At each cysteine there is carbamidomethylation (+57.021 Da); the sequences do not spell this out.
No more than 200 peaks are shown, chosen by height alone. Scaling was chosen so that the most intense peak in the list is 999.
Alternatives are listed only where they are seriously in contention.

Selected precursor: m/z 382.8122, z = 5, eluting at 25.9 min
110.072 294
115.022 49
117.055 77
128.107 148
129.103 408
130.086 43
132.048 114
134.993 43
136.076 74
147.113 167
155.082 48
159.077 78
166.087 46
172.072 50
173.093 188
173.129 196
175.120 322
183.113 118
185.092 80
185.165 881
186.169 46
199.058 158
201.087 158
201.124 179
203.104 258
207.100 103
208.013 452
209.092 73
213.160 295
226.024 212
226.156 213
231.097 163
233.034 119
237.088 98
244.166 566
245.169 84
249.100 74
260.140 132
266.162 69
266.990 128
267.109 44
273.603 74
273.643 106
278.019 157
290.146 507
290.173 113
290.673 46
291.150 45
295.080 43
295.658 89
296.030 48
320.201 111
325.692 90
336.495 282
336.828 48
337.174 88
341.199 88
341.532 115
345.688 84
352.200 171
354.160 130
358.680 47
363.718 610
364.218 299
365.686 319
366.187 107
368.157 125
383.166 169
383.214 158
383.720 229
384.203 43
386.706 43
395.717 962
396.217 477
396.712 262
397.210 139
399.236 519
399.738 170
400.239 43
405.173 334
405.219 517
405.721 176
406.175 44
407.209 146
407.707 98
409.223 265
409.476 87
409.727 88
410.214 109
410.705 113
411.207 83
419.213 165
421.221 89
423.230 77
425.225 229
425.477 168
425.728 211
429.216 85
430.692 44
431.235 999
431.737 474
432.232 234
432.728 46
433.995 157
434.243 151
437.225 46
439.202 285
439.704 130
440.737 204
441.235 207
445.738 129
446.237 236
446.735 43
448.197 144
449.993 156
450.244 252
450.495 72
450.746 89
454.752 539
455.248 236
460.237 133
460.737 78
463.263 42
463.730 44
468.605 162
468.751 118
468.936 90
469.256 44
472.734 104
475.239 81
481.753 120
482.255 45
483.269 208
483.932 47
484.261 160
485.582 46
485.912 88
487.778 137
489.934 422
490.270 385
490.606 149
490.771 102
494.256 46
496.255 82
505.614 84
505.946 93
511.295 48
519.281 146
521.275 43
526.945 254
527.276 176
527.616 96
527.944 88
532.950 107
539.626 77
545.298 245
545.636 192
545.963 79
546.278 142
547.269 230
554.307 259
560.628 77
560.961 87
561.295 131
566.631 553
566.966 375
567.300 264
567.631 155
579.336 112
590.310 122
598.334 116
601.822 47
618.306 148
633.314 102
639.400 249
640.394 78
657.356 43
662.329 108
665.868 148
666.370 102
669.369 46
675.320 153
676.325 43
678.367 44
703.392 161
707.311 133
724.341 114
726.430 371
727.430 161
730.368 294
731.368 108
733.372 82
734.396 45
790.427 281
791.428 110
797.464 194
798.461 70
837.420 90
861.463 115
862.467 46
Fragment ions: 147.11 y1 +K, 244.17 y2 +P, 703.39 y6, 352.20 y6^2, 790.43 y7 +S, 395.72 y7^2, 861.46 y8 +A, 431.24 y8^2, 487.78 y9^2 +L, 601.82 y11^2 +NN, 665.87 y12^2 +K, 734.40 y13^2 +H, 489.93 y13^3, 532.95 y14^3 +E, 566.63 y15^3 +T, 213.16 b2 +IV, 468.75 b8^2, 129.10 y1-H2O, 130.09 y1-NH3, 226.16 y2-H2O, 639.40 y6-CH4SO, 320.20 y6-CH4SO^2, 726.43 y7-CH4SO, 363.72 y7-CH4SO^2, 797.46 y8-CH4SO, 399.24 y8-CH4SO^2, 657.36 y12-NH3^2, 460.24 b8-NH3^2, 185.17 a2, 368.16 internal TEH, 448.20 internal SGM[Oxidation]R, 496.26 internal TEHK, 110.07 immonium H, 186.17 a2 iso1, 245.17 y2 iso1, 364.22 y7-CH4SO^2 iso1, 396.22 y7^2 iso1, 399.74 y8-CH4SO^2 iso1, 400.24 y8-CH4SO^2 iso2, 431.74 y8^2 iso1, 460.74 b8-NH3^2 iso1, 469.26 b8^2 iso1, 490.27 y13^3 iso1, 490.61 y13^3 iso2, 566.97 y15^3 iso1, 567.30 y15^3 iso2, 567.63 y15^3 iso3, 666.37 y12^2 iso1, 727.43 y7-CH4SO iso1, 791.43 y7 iso1, 798.46 y8-CH4SO iso1, 862.47 y8 iso1
Sequence: IVTEHKNNLASGM[Oxidation]RVPK
Confidence in the match: 0.99
PTMs: oxidation on M13 | Matched intensity: 40% | Bond coverage: 11 of 16 | From protein: Gametocyte-specific factor 1 (GTSF1, Q8WW33) | Neutral mass: 1909.025 Da

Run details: In terms of species, the sample is from Homo sapiens. These are HCD spectra.